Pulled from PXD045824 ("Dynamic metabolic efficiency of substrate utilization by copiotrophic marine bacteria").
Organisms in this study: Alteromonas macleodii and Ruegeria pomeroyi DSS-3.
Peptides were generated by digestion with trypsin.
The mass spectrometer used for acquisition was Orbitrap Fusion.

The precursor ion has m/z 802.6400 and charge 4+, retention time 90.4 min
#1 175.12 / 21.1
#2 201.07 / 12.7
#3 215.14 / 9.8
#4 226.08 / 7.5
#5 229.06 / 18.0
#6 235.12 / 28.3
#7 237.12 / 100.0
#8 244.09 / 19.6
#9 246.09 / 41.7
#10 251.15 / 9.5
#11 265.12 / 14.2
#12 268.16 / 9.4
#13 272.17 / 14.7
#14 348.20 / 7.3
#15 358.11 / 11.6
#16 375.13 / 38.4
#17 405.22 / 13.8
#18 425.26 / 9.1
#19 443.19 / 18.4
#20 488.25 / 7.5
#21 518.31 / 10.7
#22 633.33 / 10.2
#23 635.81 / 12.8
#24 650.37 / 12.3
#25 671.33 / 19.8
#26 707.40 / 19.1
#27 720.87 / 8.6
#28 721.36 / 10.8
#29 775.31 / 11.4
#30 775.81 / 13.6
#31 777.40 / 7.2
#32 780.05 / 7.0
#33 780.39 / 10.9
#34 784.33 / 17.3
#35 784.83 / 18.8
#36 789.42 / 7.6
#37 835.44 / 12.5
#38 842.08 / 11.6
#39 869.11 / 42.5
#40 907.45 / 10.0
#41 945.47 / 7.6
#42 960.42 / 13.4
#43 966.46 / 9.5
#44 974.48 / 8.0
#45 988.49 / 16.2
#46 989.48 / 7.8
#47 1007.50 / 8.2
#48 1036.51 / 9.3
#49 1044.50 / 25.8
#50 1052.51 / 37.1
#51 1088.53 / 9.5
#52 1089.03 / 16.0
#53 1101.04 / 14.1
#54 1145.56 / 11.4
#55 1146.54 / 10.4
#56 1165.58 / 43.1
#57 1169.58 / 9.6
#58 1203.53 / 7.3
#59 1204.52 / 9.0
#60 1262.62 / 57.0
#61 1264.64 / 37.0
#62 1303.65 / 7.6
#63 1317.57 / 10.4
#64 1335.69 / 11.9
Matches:
- MNEIDPGLHLGVDEGTGHAVLGC(cam)QGPQHLR | 99%
Modified residues: carbamidomethylation on C23; Precursor mass error: -1.3 ppm; Explained intensity: 43%; Backbone bonds with an ion: 15 of 29; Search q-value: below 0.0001; Protein match: Elongation factor G (SPO3533, Q5LMN0); Location: 403-432; Observed mass: 3206.531 Da; Residues whose order the peaks leave open: M1-N2, P6-L8, G11-V12, D13-H18, A19-V20, G22-Q24, P26-Q27, H28-L29
Fragment matches: 175.12 = y1; 226.08 = internal-NE-H2O; 229.06 = b2-NH3; 244.09 = internal-NE; 246.09 = b2; 251.15 = internal-LH; 268.16 = internal-PGL; 358.11 = b3-NH3; 375.13 = b3; 405.22 = internal-PGLH; 425.26 = y3; 518.31 = internal-PGLHL; 650.37 = y5; 707.40 = y6; 780.05 = y22^3; 780.39 = y22^3+i; 869.11 = y25^3; 907.45 = y26^3; 966.46 = y18^2; 1044.50 = y20^2; 1052.51 = y9; 1101.04 = y21^2; 1165.58 = y10; 1169.58 = y22^2; 1335.69 = y12
Looks chimeric with: ATINGWEDDLSEPR/2 at m/z 801.87, with 272.17 = y2; 488.25 = y4; 960.42 = y8; 1203.53 = y10; 1317.57 = y11